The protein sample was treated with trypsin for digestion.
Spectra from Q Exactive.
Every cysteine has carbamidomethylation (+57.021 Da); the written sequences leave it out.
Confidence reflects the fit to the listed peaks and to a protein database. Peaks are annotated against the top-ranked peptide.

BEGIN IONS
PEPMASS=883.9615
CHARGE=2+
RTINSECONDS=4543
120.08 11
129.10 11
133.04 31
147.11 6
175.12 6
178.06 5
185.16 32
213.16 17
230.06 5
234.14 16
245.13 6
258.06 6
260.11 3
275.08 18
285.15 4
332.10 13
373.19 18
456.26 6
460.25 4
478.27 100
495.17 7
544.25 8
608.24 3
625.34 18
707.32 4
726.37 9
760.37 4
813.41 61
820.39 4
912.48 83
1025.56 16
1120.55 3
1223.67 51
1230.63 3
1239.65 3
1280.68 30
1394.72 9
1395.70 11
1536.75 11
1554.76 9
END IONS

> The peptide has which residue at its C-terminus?
K, lysine.

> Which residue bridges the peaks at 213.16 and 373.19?
A gap of 160.03 fits cysteine (C) with carbamidomethylation, residue mass 160.03.

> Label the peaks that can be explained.
y1 +K = 147.11 | y2 +S = 234.14 | y4 +PF = 478.27 | y5 +F = 625.34 | y6 +T = 726.37 | y7 +S = 813.41 | y8 +V = 912.48 | y9 +I = 1025.56 | y11 +PT = 1223.67 | y12 +G = 1280.68 | y13 +N = 1394.72 | y14 +C = 1554.76 | b2 +LV = 213.16 | b3 +C = 373.19 | b5 +NG = 544.25 | y1-H2O = 129.10 | y4-H2O = 460.25 | y14-H2O = 1536.75 | a2 = 185.16 | FP internal = 245.13 | VC internal = 260.11 | CN internal = 275.08 | CNG internal = 332.10 | F immonium = 120.08 | C(cam) immonium = 133.04

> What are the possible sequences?
LVCNGPTIVSTFPFSK
Confidence: almost certain, 99%